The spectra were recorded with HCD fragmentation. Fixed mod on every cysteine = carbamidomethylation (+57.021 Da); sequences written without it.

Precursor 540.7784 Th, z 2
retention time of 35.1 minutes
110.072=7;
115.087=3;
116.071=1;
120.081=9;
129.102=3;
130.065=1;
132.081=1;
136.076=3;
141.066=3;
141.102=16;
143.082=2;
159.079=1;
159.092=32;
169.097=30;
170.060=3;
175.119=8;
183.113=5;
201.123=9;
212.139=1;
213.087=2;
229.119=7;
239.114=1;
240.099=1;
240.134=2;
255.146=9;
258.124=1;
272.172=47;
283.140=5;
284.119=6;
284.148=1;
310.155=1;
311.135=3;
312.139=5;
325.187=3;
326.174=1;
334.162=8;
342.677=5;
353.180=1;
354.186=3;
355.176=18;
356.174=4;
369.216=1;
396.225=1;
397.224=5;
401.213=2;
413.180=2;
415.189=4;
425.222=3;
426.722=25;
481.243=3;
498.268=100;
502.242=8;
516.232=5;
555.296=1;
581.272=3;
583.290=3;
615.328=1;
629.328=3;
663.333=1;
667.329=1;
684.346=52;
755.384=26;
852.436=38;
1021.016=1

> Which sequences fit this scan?
LDPAWPEPR (99%)

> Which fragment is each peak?
int. PA-CO	141.102
imm. W	159.092
int. PA	169.097
y1+	175.119
a2+	201.123
int. DP	213.087
b2+	229.119
y2-NH3+	255.146
int. AW	258.124
y2+	272.172
b3+	326.174
y5-NH3++	334.162
y5++	342.677
int. PAW	355.176
y3+	401.213
int. WPE	413.180
y7++	426.722
y4-NH3+	481.243
y4+	498.268
a5+	555.296
int. PAWPE	581.272
b5+	583.290
y5+	684.346
y6+	755.384
y7+	852.436